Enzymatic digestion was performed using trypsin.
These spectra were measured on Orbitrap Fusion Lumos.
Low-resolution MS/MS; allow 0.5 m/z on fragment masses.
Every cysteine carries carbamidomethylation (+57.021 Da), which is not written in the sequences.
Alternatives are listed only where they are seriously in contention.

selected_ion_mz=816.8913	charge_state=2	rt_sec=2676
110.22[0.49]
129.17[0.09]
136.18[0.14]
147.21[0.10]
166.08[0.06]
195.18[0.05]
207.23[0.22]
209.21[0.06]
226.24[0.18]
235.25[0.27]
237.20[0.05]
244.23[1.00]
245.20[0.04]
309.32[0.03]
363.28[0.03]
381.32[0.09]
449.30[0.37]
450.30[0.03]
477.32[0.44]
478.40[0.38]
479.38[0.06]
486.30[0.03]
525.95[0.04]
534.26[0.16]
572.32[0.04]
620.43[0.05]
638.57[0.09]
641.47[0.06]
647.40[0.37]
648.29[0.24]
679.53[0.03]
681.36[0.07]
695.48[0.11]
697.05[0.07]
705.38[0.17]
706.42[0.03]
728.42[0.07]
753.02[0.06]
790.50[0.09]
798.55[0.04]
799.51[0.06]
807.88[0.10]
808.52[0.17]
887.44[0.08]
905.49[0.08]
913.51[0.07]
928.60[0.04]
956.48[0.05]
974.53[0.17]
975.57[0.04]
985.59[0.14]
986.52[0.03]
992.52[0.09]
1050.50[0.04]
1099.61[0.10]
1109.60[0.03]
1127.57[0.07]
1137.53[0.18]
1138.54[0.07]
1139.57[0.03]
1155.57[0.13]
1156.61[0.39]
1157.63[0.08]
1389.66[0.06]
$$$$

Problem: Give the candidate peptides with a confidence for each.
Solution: (-17.03)-QEVHGNGLSSYPHPK (very strong, 99%)

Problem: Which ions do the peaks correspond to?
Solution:
- 110.22: imm H
- 129.17: y1-H2O
- 136.18: imm Y
- 147.21: y1
- 226.24: y2-H2O
- 244.23: y2
- 363.28: y3-H2O
- 381.32: y3
- 449.30: a4
- 477.32: b4
- 534.26: b5
- 620.43: a6
- 638.57: y12-H2O++
- 641.47: y5
- 647.40: y12++
- 648.29: b6
- 695.48: b13++
- 697.05: y13++
- 705.38: b7
- 706.42: b7 iso1
- 728.42: y6
- 790.50: a8
- 798.55: y7-NH3
- 807.88: precursor-H2O++
- 887.44: b9-H2O
- 905.49: b9
- 928.60: y8
- 974.53: b10-H2O
- 985.59: y9
- 986.52: y9 iso1
- 992.52: b10
- 1099.61: y10
- 1127.57: a11
- 1137.53: b11-H2O
- 1155.57: b11
- 1156.61: y11
- 1157.63: y11 iso1
- 1389.66: b13

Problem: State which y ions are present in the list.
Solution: y1, y2, y3, y5, y6, y8, y9, y10, y11, y12 and y13.

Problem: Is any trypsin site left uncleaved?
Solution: No missed cleavages.